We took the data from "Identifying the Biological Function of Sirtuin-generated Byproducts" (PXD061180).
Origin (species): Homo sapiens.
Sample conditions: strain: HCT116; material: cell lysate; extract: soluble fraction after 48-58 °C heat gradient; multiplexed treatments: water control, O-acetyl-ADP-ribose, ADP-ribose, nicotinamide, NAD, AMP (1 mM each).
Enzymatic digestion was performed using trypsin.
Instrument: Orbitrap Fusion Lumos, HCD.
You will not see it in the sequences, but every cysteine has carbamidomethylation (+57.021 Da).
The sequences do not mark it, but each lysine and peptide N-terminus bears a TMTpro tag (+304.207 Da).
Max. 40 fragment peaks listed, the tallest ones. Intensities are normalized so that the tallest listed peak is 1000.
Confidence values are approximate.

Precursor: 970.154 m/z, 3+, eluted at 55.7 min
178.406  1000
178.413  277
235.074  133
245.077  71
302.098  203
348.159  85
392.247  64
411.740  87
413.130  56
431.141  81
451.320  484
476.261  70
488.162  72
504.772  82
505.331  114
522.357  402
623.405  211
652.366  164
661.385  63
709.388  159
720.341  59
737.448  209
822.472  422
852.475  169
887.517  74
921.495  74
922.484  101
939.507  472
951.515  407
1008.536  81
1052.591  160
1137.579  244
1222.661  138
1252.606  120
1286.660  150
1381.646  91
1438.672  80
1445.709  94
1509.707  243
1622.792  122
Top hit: SIM[Oxidation]GLEGEDEGAISM[Oxidation]LSDNTAK 99%
Formula: C108[13C]14H204N26[15N]4O46S2 | Matched intensity: 76% | Cleavages seen: 20 of 21 | Species: Homo sapiens
Identified fragments:
y1	451.320
y2	522.357
y3	623.405
y4	737.448
y5	852.475
y6	939.507
y7	1052.591
y9	1286.660
b1	392.247
b2	505.331
b3	652.366
b4	709.388
b5	822.472
b6	951.515
b7	1008.536
b8	1137.579
b9	1252.606
b10	1381.646
b11	1438.672
b12	1509.707
b13	1622.792
y6-H2O	921.495
y6-NH3	922.484
y9-CH4SO	1222.661
b6-CH4SO	887.517
b12-CH4SO	1445.709
int(SM[Oxidation])	235.074
int(ED)	245.077
int(GED)	302.098
int(ISM[Oxidation])	348.159
int(EGED)	431.141